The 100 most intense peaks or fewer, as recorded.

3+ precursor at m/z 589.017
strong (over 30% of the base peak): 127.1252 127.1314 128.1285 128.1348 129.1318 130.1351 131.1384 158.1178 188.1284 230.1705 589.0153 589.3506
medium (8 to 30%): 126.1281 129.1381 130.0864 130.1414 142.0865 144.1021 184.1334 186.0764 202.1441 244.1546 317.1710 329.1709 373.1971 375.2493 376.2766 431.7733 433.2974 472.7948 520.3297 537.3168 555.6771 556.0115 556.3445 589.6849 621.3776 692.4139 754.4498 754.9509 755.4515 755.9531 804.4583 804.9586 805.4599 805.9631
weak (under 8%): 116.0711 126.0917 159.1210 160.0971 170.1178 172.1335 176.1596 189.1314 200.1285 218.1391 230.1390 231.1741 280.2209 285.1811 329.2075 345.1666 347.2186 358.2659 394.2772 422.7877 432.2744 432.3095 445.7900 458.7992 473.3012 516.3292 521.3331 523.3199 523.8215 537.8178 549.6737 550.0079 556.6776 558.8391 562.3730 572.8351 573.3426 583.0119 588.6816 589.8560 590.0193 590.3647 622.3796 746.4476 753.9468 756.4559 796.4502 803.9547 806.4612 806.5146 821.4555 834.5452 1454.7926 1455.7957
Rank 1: [TMT6plex]-K[TMT6plex]K[Succinyl]EEATSGK[TMT6plex], about even
Neutral mass: 1764.029 Da
Fragment annotation: 376.2766 = y_1 | 433.2974 = y_2 | 520.3297 = y_3 | 621.3776 = y_4 | 692.4139 = y_5 | 821.4555 = y_6 | 472.7948 = b_3++ | 537.3168 = b_4++ | 572.8351 = b_5++ | 358.2659 = y_1-H2O | 583.0119 = precursor-H2O+++ | 589.0153 = precursor+++ | 230.1705 = whole tag | 126.1281 = reporter | 127.1252 = reporter | 127.1314 = reporter | 128.1285 = reporter | 128.1348 = reporter | 129.1318 = reporter | 129.1381 = reporter | 130.1351 = reporter | 130.1414 = reporter | 131.1384 = reporter | 231.1741 = whole tag 13C | 473.3012 = b_3++ 13C | 521.3331 = y_3 13C | 537.8178 = b_4++ 13C | 589.3506 = precursor+++ 13C | 589.6849 = precursor+++ 13C2 | 590.0193 = precursor+++ 13C3 | 622.3796 = y_4 13C

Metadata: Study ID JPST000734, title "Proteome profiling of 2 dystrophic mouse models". Sample origin: Mus musculus. The peptides come from proteins digested with trypsin. Instrument: Q Exactive; fragmentation: HCD.